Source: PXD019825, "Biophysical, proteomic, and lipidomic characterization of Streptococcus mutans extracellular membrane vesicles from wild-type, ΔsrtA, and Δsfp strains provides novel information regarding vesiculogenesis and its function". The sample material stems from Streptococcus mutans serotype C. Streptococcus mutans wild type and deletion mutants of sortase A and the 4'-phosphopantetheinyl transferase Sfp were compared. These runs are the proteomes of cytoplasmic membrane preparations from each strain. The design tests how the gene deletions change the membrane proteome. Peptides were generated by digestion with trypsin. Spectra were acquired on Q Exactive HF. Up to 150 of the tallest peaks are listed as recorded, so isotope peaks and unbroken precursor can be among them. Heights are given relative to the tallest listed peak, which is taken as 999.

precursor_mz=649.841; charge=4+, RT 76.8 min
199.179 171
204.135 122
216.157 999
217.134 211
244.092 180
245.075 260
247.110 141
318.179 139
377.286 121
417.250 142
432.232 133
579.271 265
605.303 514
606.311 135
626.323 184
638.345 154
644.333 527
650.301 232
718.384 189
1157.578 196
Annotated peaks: 204.135 [y2] | 318.179 [y3] | 417.250 [y4] | 605.303 [y6] | 718.384 [y7] | 644.333 [b6] | 1157.578 [b11] | 626.323 [b6-H2O] | 606.311 [y6 13C]
Candidate: AVRDTTIDGLDIHKDDILGMVNGK
Probability correct: 0.90
Other candidates: none
Chemical formula: C110H186N32O38S | Intensity explained: 43% | Cleavages seen: 7 of 23 | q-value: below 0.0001 | Protein match: DAK2 domain-containing protein (IGS65_006665, A0AAX1K0X4) | Residues: 459-482 | Residues whose order the peaks leave open: A1-T6, I7-D11, I12-I17, G19-M20, G23-K24